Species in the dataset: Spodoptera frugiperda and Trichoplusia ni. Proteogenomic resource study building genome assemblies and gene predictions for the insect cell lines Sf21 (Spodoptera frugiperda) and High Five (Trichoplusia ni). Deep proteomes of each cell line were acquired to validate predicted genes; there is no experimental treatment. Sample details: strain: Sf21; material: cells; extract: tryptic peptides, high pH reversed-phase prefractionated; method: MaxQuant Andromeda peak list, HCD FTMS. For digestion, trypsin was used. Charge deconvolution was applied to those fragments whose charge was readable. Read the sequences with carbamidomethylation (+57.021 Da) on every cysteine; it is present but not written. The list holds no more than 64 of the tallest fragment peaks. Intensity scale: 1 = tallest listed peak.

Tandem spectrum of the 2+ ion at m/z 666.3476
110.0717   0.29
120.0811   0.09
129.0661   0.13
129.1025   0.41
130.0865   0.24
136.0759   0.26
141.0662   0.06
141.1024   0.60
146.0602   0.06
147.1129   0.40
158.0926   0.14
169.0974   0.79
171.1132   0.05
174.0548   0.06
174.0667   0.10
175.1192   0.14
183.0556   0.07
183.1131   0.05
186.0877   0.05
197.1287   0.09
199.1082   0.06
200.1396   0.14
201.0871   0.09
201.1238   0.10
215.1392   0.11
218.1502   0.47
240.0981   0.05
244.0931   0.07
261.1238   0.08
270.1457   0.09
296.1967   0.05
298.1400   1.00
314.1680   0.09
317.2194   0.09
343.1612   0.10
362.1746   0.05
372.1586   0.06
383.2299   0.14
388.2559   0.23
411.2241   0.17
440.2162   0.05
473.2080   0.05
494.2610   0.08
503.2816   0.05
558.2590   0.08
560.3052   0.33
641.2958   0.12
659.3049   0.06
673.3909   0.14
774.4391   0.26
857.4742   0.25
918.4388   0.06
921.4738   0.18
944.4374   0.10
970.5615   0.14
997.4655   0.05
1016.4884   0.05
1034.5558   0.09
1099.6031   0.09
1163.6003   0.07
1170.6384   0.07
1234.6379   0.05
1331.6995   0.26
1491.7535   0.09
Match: PAEIM(ox)TIGDAVAK
Match probability: 0.99
Mods: oxidation on M5; Molecular formula: C57H98N14O20S; Monoisotopic mass: 1330.6803 Da; Intensity explained: 76%
Matched peaks: 298.14 (b3) | 169.10 (b2) | 141.10 (a2) | 218.15 (y2) | 129.10 (y1-H2O) | 147.11 (y1) | 560.31 (y6) | 774.44 (y8) | 857.47 (y9-CH4SO) | 130.09 (y1-NH3) | 388.26 (y4) | 921.47 (y9) | 411.22 (b4) | 200.14 (y2-H2O) | 673.39 (y7) | 383.23 (a4) | 970.56 (y10-CH4SO) | 641.30 (b6-H2O) | 215.14 (int. TI) | 944.44 (b9) | 201.12 (y2-NH3) | 343.16 (int. GDAV) | 270.15 (a3) | 1099.60 (y11-CH4SO) | 317.22 (y3) | 1034.56 (y10) | 201.09 (int. AE) | 197.13 (int. TI-H2O) | 558.26 (b5) | 494.26 (b5-CH4SO) | 1170.64 (y12-CH4SO) | 244.09 (int. GDA) | 1163.60 (y11) | 659.30 (b6) | 503.28 (y5) | 171.11 (int. IG) | 997.47 (b10-H2O) | 1234.64 (y12) | 362.17 (int. IM(ox)T)